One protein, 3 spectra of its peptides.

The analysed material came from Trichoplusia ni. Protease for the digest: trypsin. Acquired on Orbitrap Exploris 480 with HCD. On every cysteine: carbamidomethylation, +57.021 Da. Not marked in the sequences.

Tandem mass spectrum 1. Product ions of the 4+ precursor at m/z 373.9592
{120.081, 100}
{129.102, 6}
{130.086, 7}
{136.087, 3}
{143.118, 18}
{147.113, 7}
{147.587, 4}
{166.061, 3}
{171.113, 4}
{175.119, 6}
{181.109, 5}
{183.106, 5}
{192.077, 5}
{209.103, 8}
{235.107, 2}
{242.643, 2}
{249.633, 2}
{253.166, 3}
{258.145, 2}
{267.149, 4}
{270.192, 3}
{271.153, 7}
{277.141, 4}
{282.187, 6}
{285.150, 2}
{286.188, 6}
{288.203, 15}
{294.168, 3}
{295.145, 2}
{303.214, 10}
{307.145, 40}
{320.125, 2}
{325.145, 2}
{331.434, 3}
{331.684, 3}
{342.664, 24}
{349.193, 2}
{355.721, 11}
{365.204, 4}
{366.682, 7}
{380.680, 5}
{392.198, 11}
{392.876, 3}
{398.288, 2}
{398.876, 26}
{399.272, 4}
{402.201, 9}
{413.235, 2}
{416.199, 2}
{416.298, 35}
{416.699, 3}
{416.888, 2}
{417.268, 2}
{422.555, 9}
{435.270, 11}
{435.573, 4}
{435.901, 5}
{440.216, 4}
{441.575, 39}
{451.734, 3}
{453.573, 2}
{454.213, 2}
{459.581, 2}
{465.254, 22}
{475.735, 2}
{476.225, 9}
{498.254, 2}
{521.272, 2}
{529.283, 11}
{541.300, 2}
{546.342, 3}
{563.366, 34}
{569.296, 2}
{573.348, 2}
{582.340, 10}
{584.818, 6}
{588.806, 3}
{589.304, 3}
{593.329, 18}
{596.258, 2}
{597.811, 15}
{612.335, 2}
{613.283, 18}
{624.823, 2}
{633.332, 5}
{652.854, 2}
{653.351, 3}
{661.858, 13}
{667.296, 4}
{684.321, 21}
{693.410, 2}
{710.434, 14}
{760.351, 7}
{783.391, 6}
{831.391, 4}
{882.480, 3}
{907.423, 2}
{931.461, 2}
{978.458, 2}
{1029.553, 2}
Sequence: VAHRFGDFFIRK (high, 99%)
Fragment matches:
* 147.113 = y1 +K
* 303.214 = y2 +R
* 416.298 = y3 +I
* 563.366 = y4 +F
* 282.187 = y4++
* 710.434 = y5 +F
* 355.721 = y5++
* 413.235 = y6++ +D
* 882.480 = y7 +G
* 1029.553 = y8 +F
* 593.329 = y9++ +R
* 661.858 = y10++ +H
* 441.575 = y10+++
* 331.434 = y10++++
* 465.254 = y11+++ +A
* 349.193 = y11++++
* 171.113 = b2 +VA
* 783.391 = b7
* 392.198 = b7++
* 129.102 = y1-H2O
* 130.086 = y1-NH3
* 286.188 = y2-NH3
* 398.288 = y3-H2O
* 399.272 = y3-NH3
* 546.342 = y4-NH3
* 693.410 = y5-NH3
* 584.818 = y9-NH3++
* 652.854 = y10-H2O++
* 653.351 = y10-NH3++
* 143.118 = a2
* 181.109 = int AH-CO
* 209.103 = int AH
* 267.149 = int FF-CO
* 270.192 = int IR
* 294.168 = int HR
* 295.145 = int FF
* 320.125 = int FGD
* 365.204 = int AHR
* 476.225 = int RFGD
* 498.254 = int HRFG
* 120.081 = imm. F
* 331.684 = y10++++ isotope

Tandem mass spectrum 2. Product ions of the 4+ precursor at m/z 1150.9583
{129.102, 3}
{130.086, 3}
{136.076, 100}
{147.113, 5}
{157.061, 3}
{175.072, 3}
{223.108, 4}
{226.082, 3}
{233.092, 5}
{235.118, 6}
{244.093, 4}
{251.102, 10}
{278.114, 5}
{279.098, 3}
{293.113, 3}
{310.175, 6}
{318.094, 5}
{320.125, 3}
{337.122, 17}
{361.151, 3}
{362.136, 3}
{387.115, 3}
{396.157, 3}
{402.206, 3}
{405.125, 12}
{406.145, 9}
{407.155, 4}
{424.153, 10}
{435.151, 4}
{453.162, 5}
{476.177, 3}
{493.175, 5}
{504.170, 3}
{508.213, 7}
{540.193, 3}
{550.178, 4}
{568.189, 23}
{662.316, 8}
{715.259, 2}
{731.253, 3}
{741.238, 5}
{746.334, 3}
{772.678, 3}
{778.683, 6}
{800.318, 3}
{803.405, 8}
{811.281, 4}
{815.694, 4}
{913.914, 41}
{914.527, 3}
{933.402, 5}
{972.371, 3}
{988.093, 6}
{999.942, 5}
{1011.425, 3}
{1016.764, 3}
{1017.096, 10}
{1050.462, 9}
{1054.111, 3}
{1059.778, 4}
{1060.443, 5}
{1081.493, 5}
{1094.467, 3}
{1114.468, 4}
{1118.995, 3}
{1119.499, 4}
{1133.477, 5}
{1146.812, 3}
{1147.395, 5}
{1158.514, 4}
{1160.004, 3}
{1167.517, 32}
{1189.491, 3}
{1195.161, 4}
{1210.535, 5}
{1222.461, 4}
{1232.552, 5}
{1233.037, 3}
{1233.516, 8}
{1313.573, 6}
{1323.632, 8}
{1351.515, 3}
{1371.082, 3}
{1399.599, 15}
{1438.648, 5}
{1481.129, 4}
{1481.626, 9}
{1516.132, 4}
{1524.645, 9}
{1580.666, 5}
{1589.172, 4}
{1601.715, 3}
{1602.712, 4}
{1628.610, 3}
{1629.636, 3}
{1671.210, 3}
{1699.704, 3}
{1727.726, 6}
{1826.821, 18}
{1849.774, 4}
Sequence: [Acetyl]-MYSSDDYNEGGYESYGDYEPHTGDPQYDLEYDRSSYYK (high, 99%)
Fragment matches:
* 147.113 = y1 +K
* 310.175 = y2 +Y
* 803.405 = y6
* 402.206 = y6++
* 1081.493 = y8 +YD
* 1210.535 = y9 +E
* 1323.632 = y10 +L
* 662.316 = y10++
* 1438.648 = y11 +D
* 1601.715 = y12 +Y
* 1826.821 = y14 +PQ
* 913.914 = y14++
* 999.942 = y16++ +GD
* 1050.462 = y17++ +T
* 1118.995 = y18++ +H
* 746.334 = y18+++
* 1167.517 = y19++ +P
* 778.683 = y19+++
* 1313.573 = y21++ +YE
* 1371.082 = y22++ +D
* 1399.599 = y23++ +G
* 933.402 = y23+++
* 1481.129 = y24++ +Y
* 1524.645 = y25++ +S
* 1016.764 = y25+++
* 1589.172 = y26++ +E
* 1059.778 = y26+++
* 1727.726 = y29++ +GGY
* 1195.161 = y30+++ +E
* 337.122 = b2 +[Acetyl]-MY
* 424.153 = b3 +S
* 741.238 = b6 +SDD
* 1147.395 = b9 +YNE
* 129.102 = y1-H2O
* 130.086 = y1-NH3
* 1158.514 = y19-H2O++
* 1516.132 = y25-NH3++
* 1580.666 = y26-NH3++
* 406.145 = b3-H2O
* 493.175 = b4-H2O
* 396.157 = a3
* 157.061 = int SS-H2O
* 175.072 = int SS
* 223.108 = int YS-CO
* 226.082 = int NE-H2O
* 233.092 = int YS-H2O
* 235.118 = int PH
* 244.093 = int NE
* 251.102 = int YS
* 278.114 = int YN
* 279.098 = int DY
* 293.113 = int YE
* 318.094 = int SDD
* 405.125 = int SSDD
* 407.155 = int YNE
* 453.162 = int YSSD
* 508.213 = int PHTGD
* 136.076 = imm. Y
* 1017.096 = y25+++ isotope
* 1119.499 = y18++ isotope
* 1481.626 = y24++ isotope
* 1602.712 = y12 isotope

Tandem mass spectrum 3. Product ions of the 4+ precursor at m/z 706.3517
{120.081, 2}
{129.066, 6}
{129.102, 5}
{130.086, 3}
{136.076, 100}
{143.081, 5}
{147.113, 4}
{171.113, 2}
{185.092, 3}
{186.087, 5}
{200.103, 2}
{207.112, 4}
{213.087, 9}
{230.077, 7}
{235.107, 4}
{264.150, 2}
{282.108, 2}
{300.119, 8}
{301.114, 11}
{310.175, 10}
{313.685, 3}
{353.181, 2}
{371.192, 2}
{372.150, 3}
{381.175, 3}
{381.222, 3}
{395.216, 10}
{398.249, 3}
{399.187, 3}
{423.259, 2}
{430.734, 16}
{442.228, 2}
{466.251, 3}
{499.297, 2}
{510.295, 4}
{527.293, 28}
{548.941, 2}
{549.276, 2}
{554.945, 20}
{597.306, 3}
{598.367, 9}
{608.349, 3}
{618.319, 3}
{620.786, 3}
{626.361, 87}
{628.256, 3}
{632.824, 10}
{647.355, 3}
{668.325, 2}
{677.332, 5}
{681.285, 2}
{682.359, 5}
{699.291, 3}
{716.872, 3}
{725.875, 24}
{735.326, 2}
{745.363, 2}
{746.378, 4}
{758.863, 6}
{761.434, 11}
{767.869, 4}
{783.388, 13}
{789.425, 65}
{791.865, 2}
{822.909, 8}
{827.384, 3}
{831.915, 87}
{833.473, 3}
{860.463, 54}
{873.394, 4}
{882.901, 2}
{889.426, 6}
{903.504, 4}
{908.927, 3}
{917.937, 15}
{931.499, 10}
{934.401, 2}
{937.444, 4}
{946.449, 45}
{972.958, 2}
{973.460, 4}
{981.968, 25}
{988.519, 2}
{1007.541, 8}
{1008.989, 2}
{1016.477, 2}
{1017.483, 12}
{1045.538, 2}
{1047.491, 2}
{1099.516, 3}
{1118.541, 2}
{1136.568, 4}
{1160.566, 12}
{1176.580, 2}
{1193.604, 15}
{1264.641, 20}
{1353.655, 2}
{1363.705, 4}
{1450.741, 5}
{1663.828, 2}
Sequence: RQLEVYAAGGDPDSVAGEFGRHSLYK (high, 99%)
Fragment matches:
* 147.113 = y1 +K
* 310.175 = y2 +Y
* 423.259 = y3 +L
* 510.295 = y4 +S
* 647.355 = y5 +H
* 1007.541 = y8 +FGR
* 1193.604 = y10 +GE
* 597.306 = y10++
* 1264.641 = y11 +A
* 632.824 = y11++
* 1363.705 = y12 +V
* 682.359 = y12++
* 1450.741 = y13 +S
* 725.875 = y13++
* 783.388 = y14++ +D
* 831.915 = y15++ +P
* 554.945 = y15+++
* 889.426 = y16++ +D
* 917.937 = y17++ +G
* 946.449 = y18++ +G
* 1017.483 = y20++ +AA
* 398.249 = b3 +RQL
* 527.293 = b4 +E
* 264.150 = b4++
* 626.361 = b5 +V
* 313.685 = b5++
* 789.425 = b6 +Y
* 395.216 = b6++
* 860.463 = b7 +A
* 430.734 = b7++
* 931.499 = b8 +A
* 466.251 = b8++
* 988.519 = b9 +G
* 1045.538 = b10 +G
* 1160.566 = b11 +D
* 981.968 = b19++
* 129.102 = y1-H2O
* 130.086 = y1-NH3
* 1176.580 = y10-NH3
* 716.872 = y13-H2O++
* 822.909 = y15-H2O++
* 908.927 = y17-H2O++
* 937.444 = y18-H2O++
* 381.222 = b3-NH3
* 608.349 = b5-H2O
* 972.958 = b19-H2O++
* 499.297 = a4
* 598.367 = a5
* 761.434 = a6
* 903.504 = a8
* 129.066 = int AG
* 143.081 = int AA
* 171.113 = int VA
* 185.092 = int DP-CO
* 186.087 = int AGG
* 200.103 = int AAG
* 207.112 = int YA-CO
* 213.087 = int DP
* 230.077 = int GGD
* 235.107 = int YA
* 282.108 = int PDS-H2O
* 300.119 = int PDS
* 301.114 = int AGGD
* 353.181 = int QLE-H2O
* 371.192 = int QLE
* 399.187 = int PDSV
* 120.081 = imm. F
* 136.076 = imm. Y
* 973.460 = b19-H2O++ isotope

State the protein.
Eukaryotic translation initiation factor 3 subunit L (LOC113496841, A0A7E5VUJ5).

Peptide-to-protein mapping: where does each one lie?
MYSSDDYNEGGYESYGDYEPHTGDPQYDLEYDRSSYYK (1-38), RQLEVYAAGGDPDSVAGEFGRHSLYK (213-238), VAHRFGDFFIRK (516-527).

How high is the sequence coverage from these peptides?
The sequence coverage is 76 of 543 residues, equal to 14%.